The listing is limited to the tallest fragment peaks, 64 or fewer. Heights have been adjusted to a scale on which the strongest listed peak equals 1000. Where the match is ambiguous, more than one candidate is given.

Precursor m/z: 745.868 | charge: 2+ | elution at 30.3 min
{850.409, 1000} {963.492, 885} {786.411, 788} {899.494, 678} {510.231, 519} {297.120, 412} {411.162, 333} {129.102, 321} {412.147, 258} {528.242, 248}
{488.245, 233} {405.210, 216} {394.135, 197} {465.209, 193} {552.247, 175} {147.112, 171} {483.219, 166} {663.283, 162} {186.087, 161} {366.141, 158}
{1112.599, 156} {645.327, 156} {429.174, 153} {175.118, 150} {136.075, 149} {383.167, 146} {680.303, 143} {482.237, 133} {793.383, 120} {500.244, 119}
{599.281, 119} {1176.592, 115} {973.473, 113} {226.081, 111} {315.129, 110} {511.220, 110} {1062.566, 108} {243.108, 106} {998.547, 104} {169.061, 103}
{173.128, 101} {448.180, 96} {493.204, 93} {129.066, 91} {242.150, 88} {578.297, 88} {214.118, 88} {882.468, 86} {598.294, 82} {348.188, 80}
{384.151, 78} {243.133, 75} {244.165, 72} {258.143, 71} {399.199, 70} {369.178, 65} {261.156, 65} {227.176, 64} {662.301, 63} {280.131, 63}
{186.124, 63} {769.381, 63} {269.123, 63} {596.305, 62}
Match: EGQNVIGLQM(+15.99)GSNK 0.99
Molecular formula: C60H103N19O23S
Calculated mass: 1489.7195 Da
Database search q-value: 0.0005
Observed mass: 1489.721 Da
Stretches of unproven order: E1-Q3
Fragment matches: y1-H2O (129.102), y1 (147.112), b2-H2O (169.061), internal GQ (186.087), internal NV-CO (186.124), internal NV (214.118), internal LQ (242.150), internal QN (243.108), y2 (261.156), b3-H2O (297.120), b3 (315.129), y3 (348.188), internal GQNV (399.199), y4 (405.210), b4-H2O (411.162), b4-NH3 (412.147), b4 (429.174), y5-CH4SO (488.245), a5 (500.244), b5-H2O (510.231), b5-NH3 (511.220), b5 (528.242), y5 (552.247), y6-H2O (662.301), y6-NH3 (663.283), y6 (680.303), y8-CH4SO (786.411), y7 (793.383), y8 (850.409), y9-CH4SO (899.494), y9 (963.492), y10 (1062.566), y11-CH4SO (1112.599), y11 (1176.592)

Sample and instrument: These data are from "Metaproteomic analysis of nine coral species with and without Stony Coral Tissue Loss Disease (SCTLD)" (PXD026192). The sample: organism: Meandrina meandrites; material: coral nubbin (tissue with skeleton). Proteins were cut into peptides with trypsin. Note that the instrument was Orbitrap Fusion Lumos.